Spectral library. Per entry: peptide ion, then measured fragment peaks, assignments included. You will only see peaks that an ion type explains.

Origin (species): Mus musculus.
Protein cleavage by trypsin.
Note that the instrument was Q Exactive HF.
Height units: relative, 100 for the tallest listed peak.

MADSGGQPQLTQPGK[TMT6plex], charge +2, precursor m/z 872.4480
175.090	7	a2
186.088	4	internal GQ
198.124	4	internal QP-CO
202.082	4	internal SGG
203.066	4	internal DS
203.085	6	b2
226.119	28	internal QP
230.114	2	internal TQ
230.170	39	intact tag
242.077	2	internal DSG-H2O
243.109	5	internal GGQ
260.088	2	internal DSG
274.104	2	internal ADS
317.109	2	internal DSGG
318.112	8	b3
330.141	2	internal SGGQ
339.203	11	internal PQL
376.276	20	y1
433.298	18	y2
440.251	2	internal PQLT
530.351	100	y3
568.309	1	internal PQLTQ
640.398	2	y4-H2O
641.382	14	y4-NH3
658.409	5	y4
759.457	13	y5
1097.652	9	y8
Probability: 99%